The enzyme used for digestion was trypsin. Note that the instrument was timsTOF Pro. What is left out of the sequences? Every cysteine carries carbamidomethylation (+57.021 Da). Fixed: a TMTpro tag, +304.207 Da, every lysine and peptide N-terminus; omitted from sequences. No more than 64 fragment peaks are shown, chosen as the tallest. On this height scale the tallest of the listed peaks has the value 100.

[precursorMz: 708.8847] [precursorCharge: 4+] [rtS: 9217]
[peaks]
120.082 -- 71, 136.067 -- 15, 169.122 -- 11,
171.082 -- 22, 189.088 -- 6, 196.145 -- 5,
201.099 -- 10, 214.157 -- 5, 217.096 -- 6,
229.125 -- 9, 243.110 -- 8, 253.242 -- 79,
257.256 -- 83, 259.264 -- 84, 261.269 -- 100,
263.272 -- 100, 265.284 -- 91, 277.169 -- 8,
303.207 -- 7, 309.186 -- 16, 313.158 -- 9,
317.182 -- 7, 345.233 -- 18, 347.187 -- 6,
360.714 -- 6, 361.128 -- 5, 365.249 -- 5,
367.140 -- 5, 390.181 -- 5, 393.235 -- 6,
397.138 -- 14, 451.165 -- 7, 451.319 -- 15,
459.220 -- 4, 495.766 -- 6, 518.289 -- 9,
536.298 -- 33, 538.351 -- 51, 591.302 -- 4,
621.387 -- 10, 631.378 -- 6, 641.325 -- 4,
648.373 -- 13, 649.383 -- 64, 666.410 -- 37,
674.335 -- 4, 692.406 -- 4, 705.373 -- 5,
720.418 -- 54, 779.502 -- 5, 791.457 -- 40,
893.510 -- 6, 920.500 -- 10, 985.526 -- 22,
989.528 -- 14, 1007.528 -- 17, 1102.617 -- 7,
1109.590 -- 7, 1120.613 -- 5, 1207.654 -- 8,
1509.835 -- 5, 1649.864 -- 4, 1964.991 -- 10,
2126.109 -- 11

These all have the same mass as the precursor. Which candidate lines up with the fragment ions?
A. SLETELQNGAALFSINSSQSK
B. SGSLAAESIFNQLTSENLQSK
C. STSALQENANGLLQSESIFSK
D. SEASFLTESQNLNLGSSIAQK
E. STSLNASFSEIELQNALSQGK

B.

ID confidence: confident
Peak assignments: {"y1": 451.319, "y2": 538.351, "y3": 666.410, "b3": 536.298, "b4": 649.383, "b5": 720.418, "b6": 791.457, "b7": 920.500, "b8": 1007.528, "b9": 1120.613, "b3-H2O": 518.289, "b4-H2O": 631.378, "b8-H2O": 989.528, "a4": 621.387, "imm. F": 120.082}